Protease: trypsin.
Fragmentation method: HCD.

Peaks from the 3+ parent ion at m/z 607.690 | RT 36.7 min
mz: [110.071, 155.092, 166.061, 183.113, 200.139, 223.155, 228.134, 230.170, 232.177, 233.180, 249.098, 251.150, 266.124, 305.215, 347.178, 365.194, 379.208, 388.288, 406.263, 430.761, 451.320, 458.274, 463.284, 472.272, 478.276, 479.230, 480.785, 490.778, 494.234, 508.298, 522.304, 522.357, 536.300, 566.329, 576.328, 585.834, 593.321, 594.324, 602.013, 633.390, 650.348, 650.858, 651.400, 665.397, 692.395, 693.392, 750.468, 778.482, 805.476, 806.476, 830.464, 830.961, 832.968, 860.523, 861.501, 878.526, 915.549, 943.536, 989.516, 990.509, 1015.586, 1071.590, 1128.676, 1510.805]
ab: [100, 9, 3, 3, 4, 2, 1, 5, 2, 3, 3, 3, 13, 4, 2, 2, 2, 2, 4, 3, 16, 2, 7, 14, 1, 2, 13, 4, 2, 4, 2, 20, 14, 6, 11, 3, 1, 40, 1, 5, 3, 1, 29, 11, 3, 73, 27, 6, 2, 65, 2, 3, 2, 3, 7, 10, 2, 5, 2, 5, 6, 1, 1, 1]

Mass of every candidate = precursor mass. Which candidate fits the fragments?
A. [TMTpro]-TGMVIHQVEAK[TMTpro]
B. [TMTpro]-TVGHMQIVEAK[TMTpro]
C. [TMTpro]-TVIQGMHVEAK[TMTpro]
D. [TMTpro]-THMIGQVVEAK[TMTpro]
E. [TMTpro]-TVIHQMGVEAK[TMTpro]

A, peptide [TMTpro]-TGMVIHQVEAK[TMTpro].

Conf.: 0.99
Explained peaks: 110.071 immonium H; 200.139 internal QV-CO; 223.155 internal IH-CO; 228.134 internal QV; 251.150 internal IH; 266.124 internal HQ; 305.215 tag ion; 365.194 internal HQV; 379.208 internal IHQ; 406.263 b1+; 430.761 y5-H2O++; 451.320 y1+; 463.284 b2+; 472.272 b6++; 478.276 internal VIHQ; 494.234 internal HQVE; 508.298 y6++; 522.357 y2+; 536.300 b7++; 566.329 a3+; 585.834 b8++; 594.324 b3+; 602.013 precursor-NH3+++; 633.390 y3-H2O+; 651.400 y3+; 665.397 a4+; 693.392 b4+; 750.468 y4+; 778.482 a5+; 806.476 b5+; 860.523 y5-H2O+; 861.501 y5-NH3+; 878.526 y5+; 943.536 b6+; 1015.586 y6+; 1071.590 b7+; 1128.676 y7+